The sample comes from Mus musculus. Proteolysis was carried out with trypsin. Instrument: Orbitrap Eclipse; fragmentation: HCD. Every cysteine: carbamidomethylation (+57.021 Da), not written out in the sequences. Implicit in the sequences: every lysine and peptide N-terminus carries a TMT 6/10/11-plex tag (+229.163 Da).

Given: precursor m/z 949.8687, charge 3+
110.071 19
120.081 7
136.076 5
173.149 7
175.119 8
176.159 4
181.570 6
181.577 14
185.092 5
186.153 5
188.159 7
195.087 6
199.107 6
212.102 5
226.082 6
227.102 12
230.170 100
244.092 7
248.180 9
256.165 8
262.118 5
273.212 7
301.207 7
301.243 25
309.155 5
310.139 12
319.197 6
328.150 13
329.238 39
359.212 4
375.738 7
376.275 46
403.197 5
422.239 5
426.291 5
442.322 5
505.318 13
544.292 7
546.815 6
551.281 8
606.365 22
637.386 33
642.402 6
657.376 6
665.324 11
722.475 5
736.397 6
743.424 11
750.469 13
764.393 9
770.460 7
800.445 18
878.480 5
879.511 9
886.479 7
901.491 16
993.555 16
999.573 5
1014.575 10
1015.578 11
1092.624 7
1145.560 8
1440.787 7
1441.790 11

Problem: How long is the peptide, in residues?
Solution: 23 residues.

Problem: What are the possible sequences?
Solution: VPPGGLENVLTTPETVLTGHTEK, 99%

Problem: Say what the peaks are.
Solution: 110.071 [imm(H)], 195.087 [internal GH], 199.107 [internal TP], 212.102 [internal PGG], 226.082 [internal EN-18], 227.102 [internal PE], 230.170 [tag ion], 244.092 [internal EN], 301.243 [a1], 309.155 [internal PPGG], 310.139 [internal TPE-18], 328.150 [internal TPE], 329.238 [b1], 376.275 [y1], 422.239 [internal PPGGL], 426.291 [b2], 505.318 [y2], 551.281 [internal PPGGLE], 606.365 [y3], 637.386 [b5], 722.475 [a6], 743.424 [y4], 750.469 [b6], 800.445 [y5], 878.480 [y14^2], 879.511 [b7], 901.491 [y6], 993.555 [b8], 1014.575 [y7], 1015.578 [y7 isotope], 1092.624 [b9], 1440.787 [y11], 1441.790 [y11 isotope]